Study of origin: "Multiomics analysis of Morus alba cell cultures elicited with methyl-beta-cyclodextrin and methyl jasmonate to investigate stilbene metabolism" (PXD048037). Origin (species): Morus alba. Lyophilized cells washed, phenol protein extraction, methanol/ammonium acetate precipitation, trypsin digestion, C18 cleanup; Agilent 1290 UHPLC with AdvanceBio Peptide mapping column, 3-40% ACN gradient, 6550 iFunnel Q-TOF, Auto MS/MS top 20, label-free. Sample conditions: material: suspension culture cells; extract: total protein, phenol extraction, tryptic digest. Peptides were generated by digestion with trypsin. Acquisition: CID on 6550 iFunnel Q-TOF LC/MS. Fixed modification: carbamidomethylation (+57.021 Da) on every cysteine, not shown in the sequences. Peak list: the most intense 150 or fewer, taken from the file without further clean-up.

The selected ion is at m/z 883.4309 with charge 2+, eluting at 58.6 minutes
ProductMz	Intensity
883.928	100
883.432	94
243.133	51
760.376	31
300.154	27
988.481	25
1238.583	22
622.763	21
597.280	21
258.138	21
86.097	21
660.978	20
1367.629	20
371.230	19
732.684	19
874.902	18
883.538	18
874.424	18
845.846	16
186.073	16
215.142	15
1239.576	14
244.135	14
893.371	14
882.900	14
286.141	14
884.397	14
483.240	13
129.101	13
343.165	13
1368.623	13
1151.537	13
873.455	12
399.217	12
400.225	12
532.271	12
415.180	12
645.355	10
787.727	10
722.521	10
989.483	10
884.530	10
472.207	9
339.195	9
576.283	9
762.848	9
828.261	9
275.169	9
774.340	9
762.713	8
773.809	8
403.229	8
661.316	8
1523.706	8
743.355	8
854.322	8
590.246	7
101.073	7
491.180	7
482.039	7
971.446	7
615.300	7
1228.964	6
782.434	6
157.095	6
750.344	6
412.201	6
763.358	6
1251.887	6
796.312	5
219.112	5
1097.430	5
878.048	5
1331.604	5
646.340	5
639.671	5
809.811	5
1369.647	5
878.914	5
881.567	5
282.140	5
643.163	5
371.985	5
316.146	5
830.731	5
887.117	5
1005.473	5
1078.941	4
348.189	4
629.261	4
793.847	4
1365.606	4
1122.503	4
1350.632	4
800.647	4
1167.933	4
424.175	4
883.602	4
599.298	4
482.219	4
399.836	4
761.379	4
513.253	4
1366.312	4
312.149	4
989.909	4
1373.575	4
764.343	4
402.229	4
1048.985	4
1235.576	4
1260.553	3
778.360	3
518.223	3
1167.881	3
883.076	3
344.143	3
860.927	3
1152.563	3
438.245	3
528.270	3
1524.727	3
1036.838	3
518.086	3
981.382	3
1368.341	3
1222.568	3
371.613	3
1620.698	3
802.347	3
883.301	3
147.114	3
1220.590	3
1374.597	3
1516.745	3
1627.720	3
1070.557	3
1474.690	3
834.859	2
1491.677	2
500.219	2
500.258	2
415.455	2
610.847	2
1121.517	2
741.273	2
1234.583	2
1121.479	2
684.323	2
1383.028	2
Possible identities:
#1 LEGVESYDIDIEQQK (confident)
Modified residues: none
Monoisotopic mass: 1764.8418 Da
Bond coverage: 13 of 14
Order taken from the database: L1-E2
Identified fragments: 86.097 imm. L/I, 129.101 y_1-18, 147.114 y_1, 157.095 int. GV, 215.142 a_2, 243.133 b_2, 244.135 b_2 M+1, 275.169 y_2, 282.140 b_3-18, 286.141 int. EGV, 300.154 b_3, 344.143 int. DID, 371.230 a_4, 399.217 b_4, 403.229 y_3, 415.180 int. EGVE, 528.270 b_5, 532.271 y_4, 576.283 y_9^2, 597.280 b_6-18, 615.300 b_6, 645.355 y_5, 684.323 y_11^2, 743.355 y_6-17, 760.376 y_6, 761.379 y_6 M+1, 778.360 b_7, 873.455 y_7, 874.424 precursor-18^2, 874.902 precursor-17^2, 893.371 b_8, 971.446 y_8-17, 988.481 y_8, 989.483 y_8 M+1, 1121.479 b_10, 1151.537 y_9, 1220.590 y_10-18, 1234.583 b_11, 1238.583 y_10, 1239.576 y_10 M+1, 1350.632 y_11-17, 1367.629 y_11, 1368.623 y_11 M+1, 1491.677 b_13, 1523.706 y_13